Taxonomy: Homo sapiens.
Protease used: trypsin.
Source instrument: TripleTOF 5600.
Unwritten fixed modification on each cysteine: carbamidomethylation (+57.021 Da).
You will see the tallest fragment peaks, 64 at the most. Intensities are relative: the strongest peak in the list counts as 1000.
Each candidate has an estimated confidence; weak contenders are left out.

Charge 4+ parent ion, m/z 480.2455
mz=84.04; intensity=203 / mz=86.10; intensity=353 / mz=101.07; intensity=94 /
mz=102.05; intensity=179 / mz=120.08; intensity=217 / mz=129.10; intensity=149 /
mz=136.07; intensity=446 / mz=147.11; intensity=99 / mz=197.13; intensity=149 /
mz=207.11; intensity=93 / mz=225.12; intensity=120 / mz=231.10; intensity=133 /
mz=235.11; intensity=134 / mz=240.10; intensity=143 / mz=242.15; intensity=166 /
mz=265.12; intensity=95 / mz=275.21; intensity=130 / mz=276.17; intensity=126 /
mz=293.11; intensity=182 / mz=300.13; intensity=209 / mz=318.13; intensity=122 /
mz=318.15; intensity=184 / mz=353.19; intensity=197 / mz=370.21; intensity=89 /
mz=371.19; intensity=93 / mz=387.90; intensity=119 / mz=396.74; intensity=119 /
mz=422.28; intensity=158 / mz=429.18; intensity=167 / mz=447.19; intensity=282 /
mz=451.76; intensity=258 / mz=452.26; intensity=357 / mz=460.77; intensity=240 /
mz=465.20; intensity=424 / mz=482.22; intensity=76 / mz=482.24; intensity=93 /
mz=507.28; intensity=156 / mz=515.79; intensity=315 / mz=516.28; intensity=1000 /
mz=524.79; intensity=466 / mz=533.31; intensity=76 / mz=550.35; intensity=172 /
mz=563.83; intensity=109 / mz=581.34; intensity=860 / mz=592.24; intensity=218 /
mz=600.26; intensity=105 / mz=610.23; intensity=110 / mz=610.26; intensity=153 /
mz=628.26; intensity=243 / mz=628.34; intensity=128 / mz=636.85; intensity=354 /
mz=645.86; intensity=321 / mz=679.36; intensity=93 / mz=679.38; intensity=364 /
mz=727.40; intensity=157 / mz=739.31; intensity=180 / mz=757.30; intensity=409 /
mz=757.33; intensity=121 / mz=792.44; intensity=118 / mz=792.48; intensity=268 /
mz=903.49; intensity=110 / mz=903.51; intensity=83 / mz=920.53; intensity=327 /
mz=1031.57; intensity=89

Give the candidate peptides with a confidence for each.
FSTEYELQQLEQFKK
Confidence: 99%

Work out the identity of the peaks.
immonium E-H2O (84.04) | immonium L/I (86.10) | immonium F (120.08) | immonium Y (136.07) | y1 (147.11) | a2 (207.11) | b2 (235.11) | int. LQ (242.15) | y2 (275.21) | int. FK (276.17) | int. STE (318.13) | b3-H2O (318.15) | int. ELQ-H2O (353.19) | int. LQQ (370.21) | int. ELQ (371.19) | y9+++ (387.90) | y6++ (396.74) | y3 (422.28) | b4-H2O (447.19) | y7-H2O++ (451.76) | y7-NH3++ (452.26) | y7++ (460.77) | b4 (465.20) | y8-H2O++ (515.79) | y8-NH3++ (516.28) | y8++ (524.79) | y4-NH3 (533.31) | y4 (550.35) | y9++ (581.34) | b5-H2O (610.26) | b5 (628.26) | y10-H2O++ (636.85) | y10++ (645.86) | y5 (679.38) | y11++ (727.40) | b6-H2O (739.31) | b6 (757.30) | y6 (792.48) | y7-NH3 (903.49) | y7 (920.53) | y8-NH3 (1031.57)

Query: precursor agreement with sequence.
Theoretical m/z = 480.2453, thus error = +0.5 ppm.

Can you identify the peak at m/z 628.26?
m/z 628.26 represents b5, namely the first 5 residues (FSTEY), charge 1+.

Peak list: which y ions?
y1, y2, y3, y4, y5, y6, y7, y8, y9, y10 and y11.

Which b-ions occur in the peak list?
b2, b4, b5 and b6.